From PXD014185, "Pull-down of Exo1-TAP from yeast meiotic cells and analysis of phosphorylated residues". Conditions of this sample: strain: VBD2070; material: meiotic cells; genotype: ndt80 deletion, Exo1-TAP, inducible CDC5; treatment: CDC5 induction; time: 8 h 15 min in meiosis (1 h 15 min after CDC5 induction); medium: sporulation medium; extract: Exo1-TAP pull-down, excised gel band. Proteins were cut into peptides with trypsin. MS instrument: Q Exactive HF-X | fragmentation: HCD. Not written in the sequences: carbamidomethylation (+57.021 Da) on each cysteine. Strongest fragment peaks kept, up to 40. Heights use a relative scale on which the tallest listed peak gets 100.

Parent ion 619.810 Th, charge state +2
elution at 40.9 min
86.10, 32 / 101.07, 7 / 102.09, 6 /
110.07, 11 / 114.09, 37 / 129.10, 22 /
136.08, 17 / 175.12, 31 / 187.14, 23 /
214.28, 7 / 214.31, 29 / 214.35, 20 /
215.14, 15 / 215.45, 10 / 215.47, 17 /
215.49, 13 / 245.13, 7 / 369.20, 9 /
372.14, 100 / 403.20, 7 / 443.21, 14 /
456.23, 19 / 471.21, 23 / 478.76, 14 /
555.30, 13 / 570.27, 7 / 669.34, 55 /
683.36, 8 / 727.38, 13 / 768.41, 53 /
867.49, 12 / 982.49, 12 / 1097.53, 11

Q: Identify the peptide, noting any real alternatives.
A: [+42.0106]-VDDVVNVSGHR (90%)

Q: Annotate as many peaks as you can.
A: 372.14: b3, 669.34: y6, 768.41: y7, 114.09: a1, 175.12: y1, 471.21: b4, 456.23: y4, 443.21: a4, 555.30: y5, 982.49: y9, 867.49: y8, 110.07: H immonium, 1097.53: y10, 369.20: y3, 570.27: b5